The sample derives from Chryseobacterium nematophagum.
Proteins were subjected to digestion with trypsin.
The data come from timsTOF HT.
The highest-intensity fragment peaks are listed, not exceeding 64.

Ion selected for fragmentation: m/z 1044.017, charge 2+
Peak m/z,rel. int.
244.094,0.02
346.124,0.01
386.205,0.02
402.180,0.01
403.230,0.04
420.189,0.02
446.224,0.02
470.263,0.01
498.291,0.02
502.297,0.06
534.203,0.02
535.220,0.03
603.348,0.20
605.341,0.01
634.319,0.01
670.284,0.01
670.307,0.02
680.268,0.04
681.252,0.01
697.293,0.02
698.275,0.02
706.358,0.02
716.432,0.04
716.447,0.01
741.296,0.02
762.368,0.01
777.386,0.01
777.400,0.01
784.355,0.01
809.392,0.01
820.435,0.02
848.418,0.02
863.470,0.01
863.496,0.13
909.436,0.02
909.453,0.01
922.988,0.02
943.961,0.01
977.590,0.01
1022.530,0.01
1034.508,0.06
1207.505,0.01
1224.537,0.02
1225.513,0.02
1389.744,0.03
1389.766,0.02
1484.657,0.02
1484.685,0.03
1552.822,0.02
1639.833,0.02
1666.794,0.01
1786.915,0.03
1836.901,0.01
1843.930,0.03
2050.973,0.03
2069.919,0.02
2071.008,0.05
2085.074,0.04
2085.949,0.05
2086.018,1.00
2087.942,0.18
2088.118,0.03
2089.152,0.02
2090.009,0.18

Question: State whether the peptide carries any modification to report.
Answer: None.

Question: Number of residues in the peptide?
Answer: It has 18 residues.

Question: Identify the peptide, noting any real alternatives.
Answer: NEGFSYGQNNIFITVQQK
Conf.: confident, 99%

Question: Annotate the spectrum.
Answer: 403.230 (y3) | 502.297 (y4) | 603.348 (y5) | 716.432 (y6) | 863.496 (y7) | 1389.744 (y12) | 1552.822 (y13) | 1639.833 (y14) | 820.435 (y14++) | 1786.915 (y15) | 1843.930 (y16) | 244.094 (b2) | 535.220 (b5) | 698.275 (b6) | 1224.537 (b11) | 1484.685 (b13) | 386.205 (y3-NH3) | 680.268 (b6-H2O) | 681.252 (b6-NH3) | 1207.505 (b11-NH3) | 1666.794 (b15-H2O) | 670.284 (a6)

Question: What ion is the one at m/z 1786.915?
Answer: The annotation at m/z 1786.915 is y15, which stands for the last 15 residues (FSYGQNNIFITVQQK), charge 1+.